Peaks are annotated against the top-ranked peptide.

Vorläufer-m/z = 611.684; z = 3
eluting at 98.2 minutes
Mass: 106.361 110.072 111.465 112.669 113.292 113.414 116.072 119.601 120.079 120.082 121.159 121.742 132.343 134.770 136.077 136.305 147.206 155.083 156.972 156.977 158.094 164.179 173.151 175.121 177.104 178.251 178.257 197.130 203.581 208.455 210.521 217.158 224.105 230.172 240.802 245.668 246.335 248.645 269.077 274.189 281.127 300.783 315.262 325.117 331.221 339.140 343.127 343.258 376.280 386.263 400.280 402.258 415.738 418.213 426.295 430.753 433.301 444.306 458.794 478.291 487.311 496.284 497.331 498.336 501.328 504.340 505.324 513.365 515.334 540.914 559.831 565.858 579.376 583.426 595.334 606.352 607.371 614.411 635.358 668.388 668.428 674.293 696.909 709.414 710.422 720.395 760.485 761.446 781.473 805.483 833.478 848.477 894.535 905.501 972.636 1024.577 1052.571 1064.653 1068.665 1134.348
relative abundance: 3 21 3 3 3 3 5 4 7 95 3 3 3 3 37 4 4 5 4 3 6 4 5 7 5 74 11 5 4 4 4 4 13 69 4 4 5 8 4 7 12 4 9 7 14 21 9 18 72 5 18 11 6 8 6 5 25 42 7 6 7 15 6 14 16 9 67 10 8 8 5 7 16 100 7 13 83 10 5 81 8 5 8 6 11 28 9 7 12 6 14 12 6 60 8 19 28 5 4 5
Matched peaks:
120.082 → immonium F
136.077 → immonium Y
155.083 → int(PG)
230.172 → cleaved tag
331.221 → b1+
376.280 → y1+
426.295 → b2-H2O+
444.306 → b2+
487.311 → y2-H2O+
505.324 → y2+
579.376 → a3+
607.371 → b3+
668.388 → y3+
761.446 → b5+
781.473 → y4+
848.477 → b6+
905.501 → b7+
1024.577 → a8+
1052.571 → b8+
Possible sequences:
- (+229.16)-TLYPGSGFIYEK(+229.16) | very high
Mods: a TMT 6/10/11-plex tag on the N-terminus and a TMT 6/10/11-plex tag on K12
Matched intensity: 48%
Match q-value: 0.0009
From protein: Histone deacetylase superfamily (Dhaf_2733, B8FWE7)
Protein positions: 175-186
Protein's organism: Desulfitobacterium hafniense
Measured neutral mass: 1832.030 Da

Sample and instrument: Taxonomy: Desulfitobacterium hafniense DCB-2. Recorded for this sample: strain: DCB-2; material: cells; extract: OFF-Gel peptide fraction; fraction: 05. Proteins were subjected to digestion with trypsin. Fragmentation: HCD; instrument: Orbitrap Fusion Lumos.